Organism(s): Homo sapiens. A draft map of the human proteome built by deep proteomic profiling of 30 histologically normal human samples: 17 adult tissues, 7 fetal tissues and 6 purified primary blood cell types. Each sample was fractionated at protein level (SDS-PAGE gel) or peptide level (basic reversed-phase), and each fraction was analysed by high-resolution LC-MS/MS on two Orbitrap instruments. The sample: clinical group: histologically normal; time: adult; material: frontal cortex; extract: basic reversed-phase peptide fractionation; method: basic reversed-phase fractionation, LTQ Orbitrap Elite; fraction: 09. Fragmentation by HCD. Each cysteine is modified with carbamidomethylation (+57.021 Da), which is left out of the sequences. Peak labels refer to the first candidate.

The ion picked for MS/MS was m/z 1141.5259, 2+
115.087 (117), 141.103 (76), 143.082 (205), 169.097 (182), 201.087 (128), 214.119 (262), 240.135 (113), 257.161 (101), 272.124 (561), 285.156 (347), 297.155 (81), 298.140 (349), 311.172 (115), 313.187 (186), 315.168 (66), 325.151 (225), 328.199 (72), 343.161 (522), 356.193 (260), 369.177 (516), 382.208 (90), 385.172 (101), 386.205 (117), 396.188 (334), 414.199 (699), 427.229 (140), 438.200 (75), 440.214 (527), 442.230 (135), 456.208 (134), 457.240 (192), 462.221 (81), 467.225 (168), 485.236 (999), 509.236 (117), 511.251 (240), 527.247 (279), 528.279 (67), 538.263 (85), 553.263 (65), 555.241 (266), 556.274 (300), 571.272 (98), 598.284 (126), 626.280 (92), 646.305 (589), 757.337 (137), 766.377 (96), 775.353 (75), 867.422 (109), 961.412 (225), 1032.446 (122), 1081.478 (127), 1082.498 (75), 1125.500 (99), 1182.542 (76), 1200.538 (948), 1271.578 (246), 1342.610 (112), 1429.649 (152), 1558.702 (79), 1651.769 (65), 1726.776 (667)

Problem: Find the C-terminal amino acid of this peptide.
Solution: G, glycine.

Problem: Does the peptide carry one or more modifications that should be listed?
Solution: No, none.

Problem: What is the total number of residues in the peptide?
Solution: Number of residues: 25.

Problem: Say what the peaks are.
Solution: {"y4": 462.221, "y6 +PS": 646.305, "y7 +E": 775.353, "y9 +GE": 961.412, "y10 +A": 1032.446, "y12 +PA": 1200.538, "y13 +A": 1271.578, "y14 +A": 1342.610, "y15 +S": 1429.649, "y16 +E": 1558.702, "y18 +PA": 1726.776, "b2 +AA": 143.082, "b3 +E": 272.124, "b4 +A": 343.161, "b5 +A": 414.199, "b6 +A": 485.236, "b7 +A": 556.274, "y7-H2O": 757.337, "b4-H2O": 325.151, "b5-H2O": 396.188, "b6-H2O": 467.225, "b7-H2O": 538.263, "a2": 115.087, "a4": 315.168, "a5": 386.205, "a6": 457.240, "a7": 528.279, "internal AP-CO": 141.103, "internal AP": 169.097, "internal AE": 201.087, "internal AAA": 214.119, "internal AAP": 240.135, "internal AAAA": 285.156, "internal PAAG": 297.155, "internal PAE": 298.140, "internal AAAP": 311.172, "internal PSK": 313.187, "internal APAE": 369.177, "internal PAES": 385.172, "internal EPSK": 442.230, "internal PAESA": 456.208, "internal PAESAA": 527.247, "internal PAAGEE": 555.241, "internal PSKEE": 571.272}

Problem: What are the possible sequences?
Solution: {"AAEAAAAPAESAAPAAGEEPSKEEG": "confident"}

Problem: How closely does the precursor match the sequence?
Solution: Referenced to the computed m/z of 1141.5246, the error is +1.2 ppm.